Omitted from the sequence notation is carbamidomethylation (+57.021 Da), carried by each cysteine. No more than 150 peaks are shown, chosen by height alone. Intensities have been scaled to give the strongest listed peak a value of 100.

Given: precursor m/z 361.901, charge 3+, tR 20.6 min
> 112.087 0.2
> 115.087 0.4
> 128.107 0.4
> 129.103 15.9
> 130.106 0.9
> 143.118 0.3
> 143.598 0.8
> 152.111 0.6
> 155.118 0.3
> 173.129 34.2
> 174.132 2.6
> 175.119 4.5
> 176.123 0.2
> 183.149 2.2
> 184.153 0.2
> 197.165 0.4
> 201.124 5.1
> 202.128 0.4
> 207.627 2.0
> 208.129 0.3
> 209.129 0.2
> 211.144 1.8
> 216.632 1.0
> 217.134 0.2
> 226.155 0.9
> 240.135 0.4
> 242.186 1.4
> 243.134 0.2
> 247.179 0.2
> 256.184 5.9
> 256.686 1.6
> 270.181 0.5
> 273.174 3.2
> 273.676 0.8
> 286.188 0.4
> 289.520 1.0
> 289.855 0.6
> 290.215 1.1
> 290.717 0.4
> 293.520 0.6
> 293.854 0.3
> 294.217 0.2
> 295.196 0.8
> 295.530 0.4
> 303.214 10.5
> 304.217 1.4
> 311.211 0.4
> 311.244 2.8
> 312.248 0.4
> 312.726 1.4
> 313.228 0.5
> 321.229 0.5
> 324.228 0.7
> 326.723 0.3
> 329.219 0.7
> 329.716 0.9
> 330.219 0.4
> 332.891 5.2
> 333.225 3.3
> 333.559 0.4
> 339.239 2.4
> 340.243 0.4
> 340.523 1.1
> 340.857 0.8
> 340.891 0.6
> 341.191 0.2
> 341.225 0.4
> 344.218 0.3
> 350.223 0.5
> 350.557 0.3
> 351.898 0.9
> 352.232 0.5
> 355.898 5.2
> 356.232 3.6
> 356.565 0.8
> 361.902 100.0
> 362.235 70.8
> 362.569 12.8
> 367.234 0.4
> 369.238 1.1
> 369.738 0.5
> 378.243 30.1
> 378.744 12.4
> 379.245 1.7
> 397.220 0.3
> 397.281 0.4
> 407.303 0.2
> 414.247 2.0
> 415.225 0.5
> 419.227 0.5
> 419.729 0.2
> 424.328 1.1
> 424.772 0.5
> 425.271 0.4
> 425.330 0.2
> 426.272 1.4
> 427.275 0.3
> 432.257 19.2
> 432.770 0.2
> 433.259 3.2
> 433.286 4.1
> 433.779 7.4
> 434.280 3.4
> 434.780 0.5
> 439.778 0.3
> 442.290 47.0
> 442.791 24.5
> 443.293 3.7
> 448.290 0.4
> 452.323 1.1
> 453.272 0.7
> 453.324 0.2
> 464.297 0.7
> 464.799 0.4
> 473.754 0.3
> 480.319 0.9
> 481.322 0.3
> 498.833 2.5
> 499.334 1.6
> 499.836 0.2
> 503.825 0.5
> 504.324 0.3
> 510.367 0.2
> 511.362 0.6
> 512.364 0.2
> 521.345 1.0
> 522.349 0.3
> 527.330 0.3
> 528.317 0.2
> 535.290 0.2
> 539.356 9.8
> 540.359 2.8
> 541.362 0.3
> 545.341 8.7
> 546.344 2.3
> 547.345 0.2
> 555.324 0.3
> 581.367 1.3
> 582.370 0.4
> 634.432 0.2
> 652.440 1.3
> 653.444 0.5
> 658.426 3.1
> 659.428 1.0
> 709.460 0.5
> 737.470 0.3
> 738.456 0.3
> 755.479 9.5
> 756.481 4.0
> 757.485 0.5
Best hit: SLKPLLEKR (99%)
Modified residues: none
Calculated monoisotopic mass: 1082.6812 Da
Order not fixed by the main ion series: none
Peak labels:
  112.09 immonium R-NH3
  143.60 y2-NH3^2
  152.11 y2^2
  173.13 a2
  174.13 a2 M+1
  175.12 y1
  176.12 y1 M+1
  183.15 int PL-CO
  184.15 int PL-CO M+1
  201.12 b2
  202.13 b2 M+1
  207.63 y3-H2O^2
  208.13 y3-H2O^2 M+1
  211.14 int PL
  216.63 y3^2
  217.13 y3^2 M+1
  226.16 int KP
  242.19 int LK
  243.13 int LE
  270.18 b5^2
  273.17 y4^2
  273.68 y4^2 M+1
  286.19 y2-NH3
  295.20 y7^3
  295.53 y7^3 M+1
  303.21 y2
  304.22 y2 M+1
  311.21 b3-H2O
  324.23 int PLL
  326.72 b6^2
  329.22 b3
  329.72 y5^2
  330.22 y5^2 M+1
  332.89 y8^3
  333.23 y8^3 M+1
  333.56 y8^3 M+2
  339.24 int LKP
  340.24 int LKP M+1
  355.90 p-H2O^3
  356.23 p-H2O^3 M+1
  356.57 p-H2O^3 M+2
  361.90 p^3
  362.24 p^3 M+1
  362.57 p^3 M+2
  369.24 y6-H2O^2
  369.74 y6-H2O^2 M+1
  378.24 y6^2
  378.74 y6^2 M+1
  379.25 y6^2 M+2
  414.25 y3-H2O
  426.27 b4
  427.28 b4 M+1
  432.26 y3
  433.26 y3 M+1
  433.29 y7-H2O^2
  433.78 y7-NH3^2
  434.28 y7-NH3^2 M+1
  434.78 y7-NH3^2 M+2
  442.29 y7^2
  442.79 y7^2 M+1
  443.29 y7^2 M+2
  452.32 int LKPL
  453.27 int PLLE
  453.32 int LKPL M+1
  498.83 y8^2
  499.33 y8^2 M+1
  499.84 y8^2 M+2
  511.36 a5
  512.36 a5 M+1
  521.35 b5-H2O
  522.35 b5-H2O M+1
  527.33 y4-H2O
  528.32 y4-NH3
  539.36 b5
  540.36 b5 M+1
  541.36 b5 M+2
  545.34 y4
  546.34 y4 M+1
  547.35 y4 M+2
  581.37 int PLLEK
  582.37 int PLLEK M+1
  634.43 b6-H2O
  652.44 b6
  653.44 b6 M+1
  658.43 y5
  659.43 y5 M+1
  737.47 y6-H2O
  738.46 y6-NH3
  755.48 y6
  756.48 y6 M+1
  757.49 y6 M+2

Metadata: Sample details: run type: standard. MS/MS fragmentation: HCD. The peptides are synthetic standards.